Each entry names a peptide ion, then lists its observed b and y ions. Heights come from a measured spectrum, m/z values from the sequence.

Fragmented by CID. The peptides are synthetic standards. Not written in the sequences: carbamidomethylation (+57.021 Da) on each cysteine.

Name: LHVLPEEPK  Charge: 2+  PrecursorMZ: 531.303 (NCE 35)
811.456|1000 <y7>; 712.388|520 <y6>; 251.150|510 <b2>; 474.761|500 <y8(2+)>; 599.304|490 <y5>;
689.398|490 <b6>; 350.219|400 <b3>; 818.441|230 <b7>; 463.303|190 <b4>; 244.166|150 <y2>;
502.251|90 <y4>; 251.629|70 <y4(2+)>; 373.208|40 <y3>; 458.250|40 <b8(2+)>; 560.355|40 <b5>;
356.697|30 <y6(2+)>; 409.724|30 <b7(2+)>; 280.681|20 <b5(2+)>; 345.203|20 <b6(2+)>; 406.232|20 <y7(2+)>;
915.493|20 <b8>

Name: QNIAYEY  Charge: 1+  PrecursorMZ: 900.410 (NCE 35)
719.336|1000 <b6>; 590.293|520 <b5>; 427.230|210 <b4>; 545.224|190 <y4>; 356.193|170 <b3>;
658.308|160 <y5>; 311.124|150 <y2>; 474.187|100 <y3>

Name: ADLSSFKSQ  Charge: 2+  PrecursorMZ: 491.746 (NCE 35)
474.219|1000 <b5>; 683.336|480 <y6>; 596.304|470 <y5>; 456.227|270 <y8(2+)>; 509.272|270 <y4>;
398.714|200 <y7(2+)>; 300.155|160 <b3>; 387.187|150 <b4>; 796.420|110 <y7>; 362.203|100 <y3>;
621.288|90 <b6>; 342.172|70 <y6(2+)>; 749.383|70 <b7>; 234.108|60 <y2>; 836.415|60 <b8>;
187.071|50 <b2>; 298.656|10 <y5(2+)>; 375.195|10 <b7(2+)>

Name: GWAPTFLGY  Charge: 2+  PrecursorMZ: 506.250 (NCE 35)
697.356|1000 <y6>; 773.398|600 <b7>; 315.145|510 <b3>; 239.103|420 <y2>; 660.314|410 <b6>;
182.081|380 <y1>; 830.420|370 <b8>; 352.187|360 <y3>; 600.303|270 <y5>; 412.198|250 <b4>;
244.108|230 <b2>; 499.255|220 <y4>; 768.393|80 <y7>; 513.246|40 <b5>

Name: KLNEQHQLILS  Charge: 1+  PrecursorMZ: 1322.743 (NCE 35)
1217.700|1000 <b10>; 1104.616|810 <b9>; 991.532|280 <b8>; 878.448|130 <b7>; 750.389|120 <b6>;
710.420|30 <y6>; 1081.564|20 <y9>; 1194.648|20 <y10>; 613.330|10 <b5>

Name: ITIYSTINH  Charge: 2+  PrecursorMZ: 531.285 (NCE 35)
847.431|1000 <y7>; 734.347|930 <y6>; 571.283|540 <y5>; 215.139|370 <b2>; 424.219|370 <y7(2+)>;
491.286|250 <b4>; 484.251|220 <y4>; 906.493|200 <b8>; 383.204|110 <y3>; 474.743|110 <y8(2+)>;
948.479|100 <y8>; 156.077|80 <y1>; 328.223|60 <b3>; 270.120|50 <y2>; 578.318|40 <b5>;
679.366|40 <b6>; 286.145|30 <y5(2+)>; 242.629|20 <y4(2+)>; 367.677|20 <y6(2+)>; 792.450|20 <b7>

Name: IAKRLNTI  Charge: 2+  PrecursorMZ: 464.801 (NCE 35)
408.259|1000 <y7(2+)>; 399.253|320 <b7(2+)>; 372.740|300 <y6(2+)>; 744.473|220 <y6>; 616.378|130 <y5>;
696.452|130 <b6>; 815.510|120 <y7>; 185.128|90 <b2>; 233.150|70 <y2>; 582.409|70 <b5>;
348.729|50 <b6(2+)>; 797.499|30 <b7>; 235.166|20 <b4(2+)>; 347.193|20 <y3>; 469.325|20 <b4>

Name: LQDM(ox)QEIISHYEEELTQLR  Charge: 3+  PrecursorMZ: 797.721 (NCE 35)
1075.507|1000 <y17(2+)>; 759.436|250 <y6>; 702.841|140 <y11(2+)>; 1017.521|130 <y8>; 517.309|110 <y4>;
888.479|90 <y7>; 815.925|70 <y13(2+)>; 1180.584|70 <y9>; 659.325|60 <y10(2+)>; 761.313|60 <b6>;
880.447|60 <y14(2+)>; 881.385|60 <b14(2+)>; 630.393|50 <y5>; 944.476|50 <y15(2+)>; 242.150|40 <b2>;
632.271|40 <b5>; 816.864|40 <b13(2+)>; 874.398|40 <b7>; 987.482|40 <b8>; 357.177|30 <b3>;
416.262|30 <y3>; 687.822|30 <b11(2+)>; 1139.536|30 <y18(2+)>; 288.203|20 <y2>; 504.212|20 <b4>;
606.290|20 <b10(2+)>; 752.343|20 <b12(2+)>; 937.927|20 <b15(2+)>; 988.451|20 <b16(2+)>; 1052.481|20 <b17(2+)>;
1074.514|20 <b9>; 1404.675|20 <y11>; 1109.023|10 <b18(2+)>; 1317.643|10 <y10>

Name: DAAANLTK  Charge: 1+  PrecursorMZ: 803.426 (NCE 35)
688.399|1000 <y7>; 556.273|650 <b6>; 475.287|340 <y4>; 657.320|330 <b7>; 546.325|300 <y5>;
617.362|300 <y6>; 361.245|180 <y3>; 329.146|140 <b4>; 443.188|140 <b5>; 258.108|90 <b3>;
248.160|40 <y2>

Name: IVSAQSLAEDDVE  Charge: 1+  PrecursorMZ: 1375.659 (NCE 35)
1228.606|1000 <b12>; 1129.537|580 <b11>; 899.483|230 <b9>; 1014.510|200 <b10>; 699.404|140 <b7>;
770.441|130 <b8>; 1163.506|120 <y11>; 877.379|100 <y8>; 1005.437|80 <y9>; 1076.474|80 <y10>;
790.346|60 <y7>; 586.320|40 <b6>; 677.262|40 <y6>; 499.287|30 <b5>; 606.225|20 <y5>

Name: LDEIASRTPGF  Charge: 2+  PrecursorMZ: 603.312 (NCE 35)
886.463|1000 <b8>; 735.378|622 <y7>; 320.160|533 <y3>; 664.341|444 <y6>; 520.772|333 <b10(2+)>;
471.245|244 <b4>; 542.282|244 <b5>; 358.161|200 <b3>; 421.208|200 <y4>; 577.309|200 <y5>;
443.735|156 <b8(2+)>; 785.415|156 <b7>; 848.462|133 <y8>; 229.118|89 <b2>; 489.256|89 <y9(2+)>;
546.770|89 <y10(2+)>; 368.193|44 <y7(2+)>; 393.211|44 <b7(2+)>; 492.261|44 <b9(2+)>; 629.314|44 <b6>;
977.505|44 <y9>; 1040.537|22 <b10>

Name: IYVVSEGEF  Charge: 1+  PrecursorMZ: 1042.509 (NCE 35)
877.430|1000 <b8>; 691.366|210 <b6>; 568.225|190 <y5>; 667.293|180 <y6>; 748.388|150 <b7>;
475.292|120 <b4>; 766.362|120 <y7>; 376.223|60 <b3>; 562.324|60 <b5>; 929.425|40 <y8>;
352.150|20 <y3>; 481.193|20 <y4>

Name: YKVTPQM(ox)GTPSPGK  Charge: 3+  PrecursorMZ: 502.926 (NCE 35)
485.272|1000 <y5>; 492.282|667 <b4>; 432.718|556 <b7(2+)>; 608.306|444 <y12(2+)>; 643.341|444 <y7>;
292.166|333 <b2>; 511.752|333 <b9(2+)>; 301.187|222 <y3>; 359.200|222 <b6(2+)>; 558.771|222 <y11(2+)>;
790.376|222 <y8>; 391.234|111 <b3>; 603.795|111 <b11(2+)>; 717.393|111 <b6>